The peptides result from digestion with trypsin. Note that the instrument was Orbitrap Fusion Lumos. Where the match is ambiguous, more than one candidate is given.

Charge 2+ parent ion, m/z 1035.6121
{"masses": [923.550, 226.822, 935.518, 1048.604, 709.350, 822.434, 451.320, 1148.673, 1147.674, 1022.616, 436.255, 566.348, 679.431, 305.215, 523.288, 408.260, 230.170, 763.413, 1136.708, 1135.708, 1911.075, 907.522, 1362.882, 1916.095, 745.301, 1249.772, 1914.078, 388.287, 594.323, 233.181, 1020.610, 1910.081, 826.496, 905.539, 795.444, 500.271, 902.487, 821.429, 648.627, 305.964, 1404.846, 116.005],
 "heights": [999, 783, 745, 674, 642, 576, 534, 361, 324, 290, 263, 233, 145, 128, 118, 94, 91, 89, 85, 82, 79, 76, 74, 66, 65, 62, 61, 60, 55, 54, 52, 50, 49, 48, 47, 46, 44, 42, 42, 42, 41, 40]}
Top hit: [TMTpro]-MSADLLIVPFIDK[TMTpro] (confident, 99%)
Theoretical neutral mass: 2069.2092 Da
Intensity explained: 78%
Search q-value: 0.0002
Peaks accounted for: 305.215 whole tag, 408.260 a1+, 436.255 b1+, 451.320 y1+, 523.288 b2+, 566.348 y2+, 594.323 b3+, 679.431 y3+, 709.350 b4+, 822.434 b5+, 826.496 y4+, 905.539 y5-H2O+, 907.522 a6+, 923.550 y5+, 935.518 b6+, 1020.610 a7+, 1022.616 y6+, 1048.604 b7+, 1135.708 y7+, 1136.708 y7+ isotope, 1147.674 b8+, 1148.673 b8+ isotope